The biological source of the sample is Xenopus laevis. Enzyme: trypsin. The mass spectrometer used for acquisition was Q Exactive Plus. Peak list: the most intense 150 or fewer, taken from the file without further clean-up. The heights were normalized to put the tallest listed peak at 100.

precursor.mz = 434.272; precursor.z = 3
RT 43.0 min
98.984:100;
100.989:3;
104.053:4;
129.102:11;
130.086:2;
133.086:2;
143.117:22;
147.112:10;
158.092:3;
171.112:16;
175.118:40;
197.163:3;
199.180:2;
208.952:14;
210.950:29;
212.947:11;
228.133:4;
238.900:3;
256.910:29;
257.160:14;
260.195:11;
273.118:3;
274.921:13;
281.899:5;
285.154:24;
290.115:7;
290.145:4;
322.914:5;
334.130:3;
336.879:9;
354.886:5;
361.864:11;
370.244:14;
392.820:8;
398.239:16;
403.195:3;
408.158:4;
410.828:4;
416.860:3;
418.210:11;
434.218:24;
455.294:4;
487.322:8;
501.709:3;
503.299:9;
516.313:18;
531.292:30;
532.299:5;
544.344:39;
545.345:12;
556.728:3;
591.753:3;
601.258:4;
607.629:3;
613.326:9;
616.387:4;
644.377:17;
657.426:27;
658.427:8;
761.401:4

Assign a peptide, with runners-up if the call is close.
KTGMIILGGGLIK
Probability: 0.99

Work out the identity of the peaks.
y1 147.112, y2 260.195, y5 487.322, y6 544.344, y7 657.426, b4 418.210, b5 531.292, b6 644.377, y1-H2O 129.102, y1-NH3 130.086, a5 503.299, int. LGG 228.133, int. LGGG 285.154, int. TGM 290.115, imm(M) 104.053, b5 13C 532.299, y6 13C 545.345, y7 13C 658.427

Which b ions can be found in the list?
b4, b5 and b6.

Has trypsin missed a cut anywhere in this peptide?
1 found, after K1.

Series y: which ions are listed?
y1, y2, y5, y6 and y7.